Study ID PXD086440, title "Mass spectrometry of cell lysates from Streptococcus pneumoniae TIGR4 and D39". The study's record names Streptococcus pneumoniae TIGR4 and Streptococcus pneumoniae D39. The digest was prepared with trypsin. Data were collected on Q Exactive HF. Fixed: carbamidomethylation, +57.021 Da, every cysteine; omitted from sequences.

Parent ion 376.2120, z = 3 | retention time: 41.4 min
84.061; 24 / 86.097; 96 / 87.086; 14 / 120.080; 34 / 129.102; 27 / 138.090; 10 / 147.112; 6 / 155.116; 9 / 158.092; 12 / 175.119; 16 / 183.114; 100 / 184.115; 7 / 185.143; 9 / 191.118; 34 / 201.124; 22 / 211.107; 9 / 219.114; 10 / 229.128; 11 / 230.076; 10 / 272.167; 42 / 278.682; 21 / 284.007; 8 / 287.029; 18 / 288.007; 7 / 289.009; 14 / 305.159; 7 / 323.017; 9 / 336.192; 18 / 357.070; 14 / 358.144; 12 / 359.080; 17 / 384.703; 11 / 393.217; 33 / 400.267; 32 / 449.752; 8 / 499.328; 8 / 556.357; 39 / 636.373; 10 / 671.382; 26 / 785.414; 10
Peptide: EVLNDGVKPR
Estimated confidence: secure
Lower-ranked matches: none
Precursor mass error: -0.0 ppm
Intensity explained: 50%
Bonds covered: 8 of 9
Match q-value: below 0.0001
Taxon: Streptococcus pneumoniae
Order not fixed by the main ion series: E1-V2
Interpreted peaks:
mz,ion
86.097,imm(L/I)
158.092,y1-NH3
175.119,y1
201.124,a2
211.107,b2-H2O
230.076,ND internal
272.167,y2
278.682,y5++
336.192,y6++
384.703,y7-NH3++
393.217,y7++
400.267,y3
449.752,y8++
499.328,y4
556.357,y5
671.382,y6
785.414,y7